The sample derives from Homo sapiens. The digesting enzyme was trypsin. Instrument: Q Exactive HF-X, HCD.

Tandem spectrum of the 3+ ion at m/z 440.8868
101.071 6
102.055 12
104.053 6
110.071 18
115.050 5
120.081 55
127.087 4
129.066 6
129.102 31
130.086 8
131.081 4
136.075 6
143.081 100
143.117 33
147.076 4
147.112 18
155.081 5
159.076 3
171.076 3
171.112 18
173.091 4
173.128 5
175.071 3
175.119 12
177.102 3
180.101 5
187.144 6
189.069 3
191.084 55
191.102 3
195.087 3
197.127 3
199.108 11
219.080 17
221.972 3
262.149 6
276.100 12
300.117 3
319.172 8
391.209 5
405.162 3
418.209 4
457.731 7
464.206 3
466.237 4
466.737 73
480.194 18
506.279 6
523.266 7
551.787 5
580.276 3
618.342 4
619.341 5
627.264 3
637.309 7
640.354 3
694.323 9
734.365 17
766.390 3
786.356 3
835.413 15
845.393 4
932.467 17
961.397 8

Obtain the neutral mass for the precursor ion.
1319.639 Da, obtained as 3 × (m/z − 1.00728).

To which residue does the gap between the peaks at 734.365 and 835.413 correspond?
Gap: 101.048 | Match: threonine (T) | Residue mass: 101.048

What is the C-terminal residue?
The residue is lysine (K).

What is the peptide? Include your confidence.
SMGLPTSDEQKK
Probability: 0.98

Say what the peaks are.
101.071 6 Q immonium
102.055 12 E immonium
104.053 6 M immonium
110.071 18 ?
115.050 5 ?
120.081 55 ?
127.087 4 ?
129.066 6 ?
129.102 31 y1-H2O
130.086 8 y1-NH3
131.081 4 ?
136.075 6 ?
143.081 100 ?
143.117 33 ?
147.076 4 ?
147.112 18 y1
155.081 5 ?
159.076 3 ?
171.076 3 ?
171.112 18 ?
173.091 4 ?
173.128 5 ?
175.071 3 ?
175.119 12 ?
177.102 3 ?
180.101 5 ?
187.144 6 ?
189.069 3 ?
191.084 55 a2
191.102 3 ?
195.087 3 ?
197.127 3 ?
199.108 11 ?
219.080 17 b2
221.972 3 ?
262.149 6 ?
276.100 12 b3
300.117 3 ?
319.172 8 ?
391.209 5 ?
405.162 3 ?
418.209 4 y7++
457.731 7 y8-H2O++
464.206 3 ?
466.237 4 ?
466.737 73 y8++
480.194 18 ?
506.279 6 ?
523.266 7 ?
551.787 5 y10++
580.276 3 ?
618.342 4 ?
619.341 5 ?
627.264 3 ?
637.309 7 ?
640.354 3 ?
694.323 9 ?
734.365 17 y6
766.390 3 ?
786.356 3 ?
835.413 15 y7
845.393 4 ?
932.467 17 y8
961.397 8 ?
Apparently also in the isolation window: HGGGGGGFGGGGFGSR, 3+, precursor 440.87. Ions: y1 175.12, b2 195.09, y2 262.15, y3 319.17, y4 466.24, b7 480.19, b8 627.26, y8 694.32